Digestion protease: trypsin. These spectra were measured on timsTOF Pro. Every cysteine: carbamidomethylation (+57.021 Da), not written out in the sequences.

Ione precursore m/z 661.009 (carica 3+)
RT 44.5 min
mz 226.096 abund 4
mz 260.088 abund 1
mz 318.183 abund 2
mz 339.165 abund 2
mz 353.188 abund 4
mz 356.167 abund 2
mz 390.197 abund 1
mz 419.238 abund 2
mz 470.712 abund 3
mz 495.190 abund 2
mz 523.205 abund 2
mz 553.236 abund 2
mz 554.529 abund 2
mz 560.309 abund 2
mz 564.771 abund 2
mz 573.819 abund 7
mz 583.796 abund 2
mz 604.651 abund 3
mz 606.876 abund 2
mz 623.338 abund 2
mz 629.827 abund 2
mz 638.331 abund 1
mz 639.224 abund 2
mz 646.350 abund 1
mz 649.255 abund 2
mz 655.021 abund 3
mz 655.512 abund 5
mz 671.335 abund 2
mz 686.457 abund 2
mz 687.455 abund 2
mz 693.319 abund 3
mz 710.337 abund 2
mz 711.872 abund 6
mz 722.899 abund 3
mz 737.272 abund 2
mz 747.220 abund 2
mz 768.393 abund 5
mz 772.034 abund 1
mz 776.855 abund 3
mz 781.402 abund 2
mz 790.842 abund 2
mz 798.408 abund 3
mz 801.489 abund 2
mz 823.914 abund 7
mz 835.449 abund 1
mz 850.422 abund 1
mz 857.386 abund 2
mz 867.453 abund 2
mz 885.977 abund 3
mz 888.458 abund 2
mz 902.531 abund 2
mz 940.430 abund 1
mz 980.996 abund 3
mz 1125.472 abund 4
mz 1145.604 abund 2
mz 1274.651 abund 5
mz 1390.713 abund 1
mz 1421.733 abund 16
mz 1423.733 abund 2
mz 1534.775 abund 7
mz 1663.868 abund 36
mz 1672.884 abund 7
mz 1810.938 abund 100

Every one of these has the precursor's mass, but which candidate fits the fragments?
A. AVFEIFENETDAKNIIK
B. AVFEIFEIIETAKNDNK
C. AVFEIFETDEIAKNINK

A, i.e. AVFEIFENETDAKNIIK. Match counts for b and y ions: 10 for A, 7 for B and 7 for C.

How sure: strong
Labelled peaks: {"b3": 318.183, "b5": 560.309, "p-H2O³⁺": 655.021, "y6": 686.457, "y7": 801.489, "y14-NH3²⁺": 823.914, "y8": 902.531, "y10": 1145.604, "y11": 1274.651, "y12": 1421.733, "y14": 1663.868, "y15": 1810.938}